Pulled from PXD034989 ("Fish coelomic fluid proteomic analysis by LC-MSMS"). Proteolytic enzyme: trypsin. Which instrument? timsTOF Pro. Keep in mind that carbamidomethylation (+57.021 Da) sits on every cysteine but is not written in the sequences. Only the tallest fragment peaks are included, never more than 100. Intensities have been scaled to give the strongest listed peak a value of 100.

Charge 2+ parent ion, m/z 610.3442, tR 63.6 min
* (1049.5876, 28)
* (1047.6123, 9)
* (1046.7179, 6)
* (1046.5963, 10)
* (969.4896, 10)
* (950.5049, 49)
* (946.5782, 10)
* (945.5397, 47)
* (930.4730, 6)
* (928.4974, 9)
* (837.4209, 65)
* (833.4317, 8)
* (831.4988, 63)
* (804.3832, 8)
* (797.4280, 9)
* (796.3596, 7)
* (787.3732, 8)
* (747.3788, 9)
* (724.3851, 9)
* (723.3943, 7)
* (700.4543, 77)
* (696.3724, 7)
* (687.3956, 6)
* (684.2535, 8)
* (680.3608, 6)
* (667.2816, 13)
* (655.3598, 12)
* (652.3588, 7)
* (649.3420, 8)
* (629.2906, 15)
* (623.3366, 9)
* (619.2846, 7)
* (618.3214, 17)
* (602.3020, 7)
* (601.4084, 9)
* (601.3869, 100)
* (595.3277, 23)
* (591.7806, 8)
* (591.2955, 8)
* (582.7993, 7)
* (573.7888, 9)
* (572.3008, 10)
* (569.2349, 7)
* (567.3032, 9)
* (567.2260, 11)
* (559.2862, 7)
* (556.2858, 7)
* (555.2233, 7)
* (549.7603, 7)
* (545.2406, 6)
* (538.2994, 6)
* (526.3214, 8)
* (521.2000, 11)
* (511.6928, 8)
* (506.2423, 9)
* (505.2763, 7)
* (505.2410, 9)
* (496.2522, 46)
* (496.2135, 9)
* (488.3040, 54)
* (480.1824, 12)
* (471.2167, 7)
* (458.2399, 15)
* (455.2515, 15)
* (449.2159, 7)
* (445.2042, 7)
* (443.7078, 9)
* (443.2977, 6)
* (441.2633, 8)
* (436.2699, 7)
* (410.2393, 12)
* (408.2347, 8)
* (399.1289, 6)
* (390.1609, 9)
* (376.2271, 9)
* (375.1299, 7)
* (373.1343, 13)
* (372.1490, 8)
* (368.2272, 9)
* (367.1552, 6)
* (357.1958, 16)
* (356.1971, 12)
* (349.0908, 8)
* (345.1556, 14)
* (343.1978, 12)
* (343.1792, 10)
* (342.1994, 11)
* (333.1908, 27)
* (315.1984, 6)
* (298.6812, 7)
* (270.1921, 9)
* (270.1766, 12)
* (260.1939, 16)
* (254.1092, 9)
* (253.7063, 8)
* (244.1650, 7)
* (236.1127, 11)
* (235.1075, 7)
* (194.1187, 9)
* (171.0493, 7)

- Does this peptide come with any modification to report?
  Modifications to report: none.

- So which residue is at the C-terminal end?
  Lysine (K).

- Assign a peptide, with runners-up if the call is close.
  GIVLNQVYWK
Confidence in the match: high
Runners-up: n/a

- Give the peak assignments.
  y2 +WK at 333.1908; y3 +Y at 496.2522; y4 +V at 595.3277; y5 +Q at 723.3943; y6 +N at 837.4209; y7 +L at 950.5049; y8 +V at 1049.5876; b3 +GIV at 270.1766

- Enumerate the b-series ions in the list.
  b3.

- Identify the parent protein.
  SE-cephalotoxin-like (LOC116055156, A0A8C9YIH3, Sander lucioperca), residues 253 to 262.

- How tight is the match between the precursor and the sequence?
  The theoretical value, m/z 610.3453, yields a relative error of -1.8 ppm.

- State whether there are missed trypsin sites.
  Missed sites: 0.